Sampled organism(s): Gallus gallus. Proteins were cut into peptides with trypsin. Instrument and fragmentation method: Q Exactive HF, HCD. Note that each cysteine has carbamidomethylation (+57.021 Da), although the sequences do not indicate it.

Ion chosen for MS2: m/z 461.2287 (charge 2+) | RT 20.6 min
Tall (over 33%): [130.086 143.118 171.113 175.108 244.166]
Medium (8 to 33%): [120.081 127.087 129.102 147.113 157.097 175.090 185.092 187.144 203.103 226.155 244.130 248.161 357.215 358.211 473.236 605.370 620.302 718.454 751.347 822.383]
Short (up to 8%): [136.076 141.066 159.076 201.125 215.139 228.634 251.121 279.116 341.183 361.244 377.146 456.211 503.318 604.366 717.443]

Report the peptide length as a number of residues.
Peptide length = 8 residues.

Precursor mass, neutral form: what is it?
First m/z − 1.00728, then × 2: 920.443 Da.

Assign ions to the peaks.
y1 +K: 147.113
y2 +P: 244.166
y3 +N: 358.211
y4 +D: 473.236
y5 +F: 620.302
y6 +M: 751.347
y7 +A: 822.383
b2 +VA: 171.113
y1-H2O: 129.102
y1-NH3: 130.086
y2-H2O: 226.155
y3-NH3: 341.183
y4-NH3: 456.211
a2: 143.118
internal MF-CO: 251.121
internal MF: 279.116
internal FDN: 377.146
imm F: 120.081

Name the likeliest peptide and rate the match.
{"VAMFDNPK": "99%"}

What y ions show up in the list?
y1, y2, y3, y4, y5, y6 and y7.

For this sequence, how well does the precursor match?
Theory gives m/z 461.2286; the error is then +0.3 ppm.